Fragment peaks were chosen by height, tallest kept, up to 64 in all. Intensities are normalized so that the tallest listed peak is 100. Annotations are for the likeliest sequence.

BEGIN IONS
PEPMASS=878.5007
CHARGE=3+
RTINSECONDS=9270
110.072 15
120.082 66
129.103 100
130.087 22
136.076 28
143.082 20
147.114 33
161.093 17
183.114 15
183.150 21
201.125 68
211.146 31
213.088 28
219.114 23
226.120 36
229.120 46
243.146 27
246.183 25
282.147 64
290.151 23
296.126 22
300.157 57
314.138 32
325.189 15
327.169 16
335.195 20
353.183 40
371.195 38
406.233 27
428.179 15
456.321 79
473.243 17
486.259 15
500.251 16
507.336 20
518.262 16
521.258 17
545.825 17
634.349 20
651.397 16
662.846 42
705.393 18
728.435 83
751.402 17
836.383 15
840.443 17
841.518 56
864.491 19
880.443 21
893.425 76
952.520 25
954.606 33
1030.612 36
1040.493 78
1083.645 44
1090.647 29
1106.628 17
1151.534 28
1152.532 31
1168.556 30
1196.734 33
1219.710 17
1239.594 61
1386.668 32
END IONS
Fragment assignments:
y1 +K: 147.114
y2 +V: 246.183
y4 +PL: 456.321
y7 +GNT: 728.435
y8 +I: 841.518
y9 +L: 954.606
y10 +E: 1083.645
y11 +L: 1196.734
y19^2+: 1030.612
b9: 952.520
b12^2+ +KED: 662.846
y1-H2O: 129.103
y1-NH3: 130.087
b2-H2O: 213.088
b3-H2O: 314.138
b4-H2O: 428.179
b6-H2O^2+: 327.169
int. LKED: 486.259
int. PPALK: 507.336
Suggested sequence: (ac)-TSTNKPPALKEDILELIGNTPLVK - 90%
PTMs: acetylation on the N-terminus
Mass error: +4.4 ppm
Explained intensity: 35%
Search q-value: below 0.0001
Protein match: Cystathionine beta-synthase (CYS4, Q59T95)
Location: 2-25
Measured neutral mass: 2632.480 Da

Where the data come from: The sample originates from Candida albicans. Experimental condition: material: isolated mitochondria; extract: FASP trypsin digest. Cleaved with trypsin. MS instrument: LTQ Orbitrap Elite | fragmentation: HCD.